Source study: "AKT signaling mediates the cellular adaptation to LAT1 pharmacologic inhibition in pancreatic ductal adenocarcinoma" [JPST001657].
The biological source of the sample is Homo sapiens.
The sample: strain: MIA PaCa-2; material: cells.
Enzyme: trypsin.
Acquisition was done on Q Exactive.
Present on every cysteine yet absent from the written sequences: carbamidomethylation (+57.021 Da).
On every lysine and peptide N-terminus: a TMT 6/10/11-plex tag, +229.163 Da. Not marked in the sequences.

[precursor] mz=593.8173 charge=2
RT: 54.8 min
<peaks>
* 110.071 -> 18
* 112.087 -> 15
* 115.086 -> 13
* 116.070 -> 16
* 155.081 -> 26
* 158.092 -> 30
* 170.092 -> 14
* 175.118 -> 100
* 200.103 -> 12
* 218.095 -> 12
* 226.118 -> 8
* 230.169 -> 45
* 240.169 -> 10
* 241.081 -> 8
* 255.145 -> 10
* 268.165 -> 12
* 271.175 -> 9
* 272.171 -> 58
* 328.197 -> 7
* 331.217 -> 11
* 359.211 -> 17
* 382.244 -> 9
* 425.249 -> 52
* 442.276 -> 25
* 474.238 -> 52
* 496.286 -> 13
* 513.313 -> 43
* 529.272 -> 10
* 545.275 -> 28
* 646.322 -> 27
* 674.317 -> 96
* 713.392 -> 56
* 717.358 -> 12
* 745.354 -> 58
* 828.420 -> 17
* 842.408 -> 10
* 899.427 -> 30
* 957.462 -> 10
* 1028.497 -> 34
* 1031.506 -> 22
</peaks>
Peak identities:
175.118 y1 +R
442.276 y4 +PGI
513.313 y5 +A
713.392 y7 +AE
828.420 y8 +D
359.211 b1 +E
474.238 b2 +D
545.275 b3 +A
674.317 b4 +E
745.354 b5 +A
842.408 b6 +P
899.427 b7 +G
158.092 y1-NH3
271.175 y2-NH3
328.197 y3-NH3
425.249 y4-NH3
496.286 y5-NH3
331.217 a1
646.322 a4
717.358 a5
155.081 internal-PG
226.118 internal-APG
268.165 internal-PGI
112.087 Imm-R-NH3
230.169 intact tag
ID: EDAEAPGIR 99%
Modified residues: only the fixed ones
Elemental formula: C47[13C]4H84N13[15N]O18
Matched intensity: 76%
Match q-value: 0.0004
Organism: Homo sapiens